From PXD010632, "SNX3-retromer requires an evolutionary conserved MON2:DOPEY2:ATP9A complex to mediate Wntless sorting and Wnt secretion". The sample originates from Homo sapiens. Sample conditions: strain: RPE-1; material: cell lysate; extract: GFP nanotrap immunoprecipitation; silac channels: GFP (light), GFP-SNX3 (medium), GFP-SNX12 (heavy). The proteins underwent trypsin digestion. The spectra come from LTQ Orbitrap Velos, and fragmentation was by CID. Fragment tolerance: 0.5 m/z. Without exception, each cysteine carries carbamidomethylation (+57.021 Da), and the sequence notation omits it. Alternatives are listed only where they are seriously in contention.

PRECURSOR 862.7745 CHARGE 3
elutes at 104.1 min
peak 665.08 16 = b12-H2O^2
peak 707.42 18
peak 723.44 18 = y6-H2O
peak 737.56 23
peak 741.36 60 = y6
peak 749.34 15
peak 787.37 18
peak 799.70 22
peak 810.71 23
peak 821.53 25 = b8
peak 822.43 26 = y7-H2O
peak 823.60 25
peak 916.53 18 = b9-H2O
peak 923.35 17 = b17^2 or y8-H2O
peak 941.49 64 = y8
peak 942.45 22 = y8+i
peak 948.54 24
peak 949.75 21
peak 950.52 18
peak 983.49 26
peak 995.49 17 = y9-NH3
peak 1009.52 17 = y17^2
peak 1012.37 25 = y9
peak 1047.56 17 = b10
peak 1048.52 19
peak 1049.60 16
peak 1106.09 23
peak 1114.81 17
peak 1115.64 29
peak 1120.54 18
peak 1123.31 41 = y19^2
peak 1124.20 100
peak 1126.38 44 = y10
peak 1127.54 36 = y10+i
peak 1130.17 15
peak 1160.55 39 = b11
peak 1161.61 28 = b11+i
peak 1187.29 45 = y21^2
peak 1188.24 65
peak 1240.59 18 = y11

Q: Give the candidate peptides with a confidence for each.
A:
- IVGAPMHDLLLWNNATVTTCHSK(+8), 0.99

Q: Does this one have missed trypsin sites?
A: There are none.

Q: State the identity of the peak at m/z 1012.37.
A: The peak at m/z 1012.37 comes from y9, that is, the last 9 residues (ATVTTCHSK), charge 1+.

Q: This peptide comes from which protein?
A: C-1-tetrahydrofolate synthase, cytoplasmic (MTHFD1, P11586), residues 176 to 198.

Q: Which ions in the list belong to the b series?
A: b8, b10 and b11.